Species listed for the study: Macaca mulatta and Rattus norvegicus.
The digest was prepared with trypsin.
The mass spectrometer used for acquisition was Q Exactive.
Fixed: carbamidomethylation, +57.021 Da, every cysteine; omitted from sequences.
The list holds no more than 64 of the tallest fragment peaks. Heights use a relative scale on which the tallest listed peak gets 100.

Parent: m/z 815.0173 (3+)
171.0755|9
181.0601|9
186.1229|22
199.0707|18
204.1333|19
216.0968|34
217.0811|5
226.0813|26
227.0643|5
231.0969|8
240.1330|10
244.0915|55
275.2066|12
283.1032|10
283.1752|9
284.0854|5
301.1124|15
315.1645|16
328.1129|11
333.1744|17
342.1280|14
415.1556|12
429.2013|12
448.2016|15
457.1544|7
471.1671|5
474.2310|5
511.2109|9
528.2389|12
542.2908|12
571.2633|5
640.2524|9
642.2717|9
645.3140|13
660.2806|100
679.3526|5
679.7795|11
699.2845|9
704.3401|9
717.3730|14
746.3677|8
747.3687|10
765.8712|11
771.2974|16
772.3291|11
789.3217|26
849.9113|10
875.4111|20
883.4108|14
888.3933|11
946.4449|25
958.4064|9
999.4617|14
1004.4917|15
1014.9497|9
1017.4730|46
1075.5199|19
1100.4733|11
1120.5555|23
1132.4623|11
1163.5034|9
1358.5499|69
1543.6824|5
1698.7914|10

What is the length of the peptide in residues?
22 residues.

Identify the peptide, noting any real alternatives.
#1 NEGNLENEGKPEDEVEPDDEGK (secure)

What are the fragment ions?
- 204.13: y2
- 333.17: y3
- 448.20: y4
- 660.28: y6
- 789.32: y7
- 888.39: y8
- 1132.46: y10
- 1358.55: y12
- 679.78: y12++
- 958.41: y17++
- 1014.95: y18++
- 1100.47: y20++
- 244.09: b2
- 301.11: b3
- 415.16: b4
- 528.24: b5
- 186.12: y2-H2O
- 315.16: y3-H2O
- 642.27: y6-H2O
- 226.08: b2-H2O
- 227.06: b2-NH3
- 283.10: b3-H2O
- 284.09: b3-NH3
- 511.21: b5-NH3
- 640.25: b6-NH3
- 216.10: a2
- 283.18: int GKP
- 328.11: int PDD
- 342.13: int PED
- 457.15: int EPDD
- 471.17: int PEDE
- 699.28: int PEDEVE

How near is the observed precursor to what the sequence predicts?
Expected m/z 815.0175; deviation -0.2 ppm.

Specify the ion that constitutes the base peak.
The peak at m/z 660.2806 is assigned to y6, which represents the last 6 residues (PDDEGK), charge 1+.

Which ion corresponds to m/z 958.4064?
Peak m/z 958.4064 -> y17++: the last 17 residues (ENEGKPEDEVEPDDEGK), charge 2+.